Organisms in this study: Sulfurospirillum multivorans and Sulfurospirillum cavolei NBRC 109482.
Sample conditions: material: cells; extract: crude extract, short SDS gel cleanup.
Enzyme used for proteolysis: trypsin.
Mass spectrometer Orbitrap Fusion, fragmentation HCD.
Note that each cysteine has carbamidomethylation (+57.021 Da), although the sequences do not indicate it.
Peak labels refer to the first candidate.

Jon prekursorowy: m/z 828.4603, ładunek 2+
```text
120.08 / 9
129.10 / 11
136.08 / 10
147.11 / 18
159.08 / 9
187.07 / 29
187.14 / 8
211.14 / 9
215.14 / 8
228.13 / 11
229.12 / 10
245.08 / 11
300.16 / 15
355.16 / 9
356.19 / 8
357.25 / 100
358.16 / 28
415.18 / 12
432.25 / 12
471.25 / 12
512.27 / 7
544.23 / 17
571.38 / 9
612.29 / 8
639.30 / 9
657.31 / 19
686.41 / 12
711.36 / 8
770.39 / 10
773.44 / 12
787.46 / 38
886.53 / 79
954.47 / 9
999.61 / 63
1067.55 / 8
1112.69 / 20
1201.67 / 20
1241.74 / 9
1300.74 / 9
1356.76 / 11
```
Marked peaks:
ion	m/z
y1-H2O	129.10
y1	147.11
a2	159.08
b2	187.07
int. TI-CO	187.14
int. IP	211.14
int. TI	215.14
int. LD	229.12
int. DE	245.08
b3	300.16
y3	357.25
int. ELD	358.16
b4	415.18
int. LDEL	471.25
b5	544.23
y5	571.38
b6-H2O	639.30
b6	657.31
y6	686.41
b7	770.39
y7	787.46
y8	886.53
y9	999.61
y10	1112.69
y11	1241.74
y12	1356.76
Sequences that fit:
* GELDELIVTDTIPLK [0.99]
Mods: none
Chemical formula: C74H126N16O26
Error: +1.9 ppm
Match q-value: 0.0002
Neutral mass: 1654.906 Da
Order not shown by the fragments: G1-E2, T11-I12, P13-L14